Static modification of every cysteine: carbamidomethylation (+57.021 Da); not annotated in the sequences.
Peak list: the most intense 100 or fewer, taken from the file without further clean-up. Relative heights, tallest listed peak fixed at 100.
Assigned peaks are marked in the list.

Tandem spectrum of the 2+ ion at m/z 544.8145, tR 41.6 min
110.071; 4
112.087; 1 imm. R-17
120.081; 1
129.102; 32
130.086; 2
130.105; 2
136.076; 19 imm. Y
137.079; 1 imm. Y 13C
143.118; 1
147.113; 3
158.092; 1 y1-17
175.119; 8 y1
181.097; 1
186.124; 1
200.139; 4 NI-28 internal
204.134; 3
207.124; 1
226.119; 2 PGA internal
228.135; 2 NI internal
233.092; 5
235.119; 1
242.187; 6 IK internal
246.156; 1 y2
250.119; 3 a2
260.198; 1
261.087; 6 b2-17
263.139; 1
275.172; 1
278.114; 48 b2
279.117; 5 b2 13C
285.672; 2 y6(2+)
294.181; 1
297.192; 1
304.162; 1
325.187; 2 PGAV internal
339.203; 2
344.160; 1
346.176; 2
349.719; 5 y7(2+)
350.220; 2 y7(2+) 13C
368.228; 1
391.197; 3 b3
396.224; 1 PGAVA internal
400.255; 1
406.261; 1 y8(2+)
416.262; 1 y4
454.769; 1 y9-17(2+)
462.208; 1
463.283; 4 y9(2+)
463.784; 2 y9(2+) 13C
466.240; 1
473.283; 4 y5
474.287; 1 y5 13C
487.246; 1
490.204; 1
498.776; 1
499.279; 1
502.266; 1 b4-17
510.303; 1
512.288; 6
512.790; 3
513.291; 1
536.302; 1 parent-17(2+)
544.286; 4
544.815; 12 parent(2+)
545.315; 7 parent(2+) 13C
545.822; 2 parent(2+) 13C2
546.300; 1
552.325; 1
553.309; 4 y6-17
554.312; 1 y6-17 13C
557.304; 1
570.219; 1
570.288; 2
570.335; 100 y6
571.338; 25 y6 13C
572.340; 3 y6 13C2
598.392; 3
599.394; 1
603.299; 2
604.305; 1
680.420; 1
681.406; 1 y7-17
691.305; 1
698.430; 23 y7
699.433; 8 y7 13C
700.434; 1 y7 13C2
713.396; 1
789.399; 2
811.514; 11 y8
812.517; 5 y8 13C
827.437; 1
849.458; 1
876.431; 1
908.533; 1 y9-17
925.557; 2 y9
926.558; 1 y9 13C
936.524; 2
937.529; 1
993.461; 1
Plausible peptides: {"YNIKPGAVAR": "very strong, 99%"}
PTMs: none
Monoisotopic mass: 1087.6138 Da
Backbone bonds with an ion: 8 of 9
Organism: Dehalobacter restrictus
Stretches of unproven order: A7-V8

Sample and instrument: The digest was prepared with trypsin. Note that the data were acquired on Orbitrap Exploris 480 with HCD fragmentation.